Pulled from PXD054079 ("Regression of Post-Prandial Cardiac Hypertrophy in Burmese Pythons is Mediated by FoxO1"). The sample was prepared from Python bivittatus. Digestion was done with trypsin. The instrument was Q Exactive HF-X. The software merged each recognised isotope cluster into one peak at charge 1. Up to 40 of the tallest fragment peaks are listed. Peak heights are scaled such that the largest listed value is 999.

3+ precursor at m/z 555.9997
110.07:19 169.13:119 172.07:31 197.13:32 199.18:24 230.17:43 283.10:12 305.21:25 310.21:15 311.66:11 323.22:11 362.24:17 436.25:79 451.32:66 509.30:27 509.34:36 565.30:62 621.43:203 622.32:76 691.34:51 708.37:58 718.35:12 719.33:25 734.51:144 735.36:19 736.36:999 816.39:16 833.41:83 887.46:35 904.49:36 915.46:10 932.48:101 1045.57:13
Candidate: [TMTpro]-MEGNPVILGK[TMTpro]
Confidence in the match: 99%
Competing matches: none in contention
Molecular formula: C62[13C]14H130N14[15N]4O20S
Theoretical neutral mass: 1664.9781 Da
Explained intensity: 88%
Cleavages seen: 8 of 9
Residues the ladder does not order: L8-G9
Peak annotations: 169.13 (internal PV-CO) | 172.07 (internal GN) | 197.13 (internal PV) | 305.21 (intact tag) | 310.21 (internal PVI) | 436.25 (b1) | 451.32 (y1) | 565.30 (b2) | 621.43 (y3) | 622.32 (b3) | 708.37 (a4) | 718.35 (b4-H2O) | 719.33 (b4-NH3) | 734.51 (y4) | 736.36 (b4) | 816.39 (b5-NH3) | 833.41 (b5) | 904.49 (a6) | 915.46 (b6-NH3) | 932.48 (b6) | 1045.57 (b7)